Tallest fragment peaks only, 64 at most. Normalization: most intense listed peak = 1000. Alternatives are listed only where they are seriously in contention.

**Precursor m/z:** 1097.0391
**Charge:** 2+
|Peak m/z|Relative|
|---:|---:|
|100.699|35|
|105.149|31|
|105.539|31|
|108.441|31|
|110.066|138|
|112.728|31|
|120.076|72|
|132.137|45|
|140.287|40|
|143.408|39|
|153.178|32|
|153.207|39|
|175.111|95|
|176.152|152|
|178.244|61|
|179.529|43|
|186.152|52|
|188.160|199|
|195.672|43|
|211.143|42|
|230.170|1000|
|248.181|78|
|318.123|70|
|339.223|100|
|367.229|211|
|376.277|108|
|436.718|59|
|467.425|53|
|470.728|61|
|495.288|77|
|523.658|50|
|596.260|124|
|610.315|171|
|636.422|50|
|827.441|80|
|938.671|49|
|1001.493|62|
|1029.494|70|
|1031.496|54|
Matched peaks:
y4 596.260
b1 +(tmt)-H 367.229
b2 +Q 495.288
b3 +D 610.315
b7 1029.494
y2-NH3 318.123
whole tag 230.170
Interpretation: (tmt)-HQDFNSAVQLVENFC(cam)R - fairly confident
Chemical formula: C92[13C]4H146N27[15N]O29S
Error: +0.0 ppm
Explained intensity: 46%
Backbone bonds with an ion: 5 of 15
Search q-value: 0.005
Species: Homo sapiens
Residues the ladder does not order: F4-A7, V8-E12, N13-R16

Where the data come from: Sample origin: Homo sapiens. Conditions of this sample: material: secretome (cell culture supernatant). The protease used was trypsin. Analysis was carried out on Q Exactive.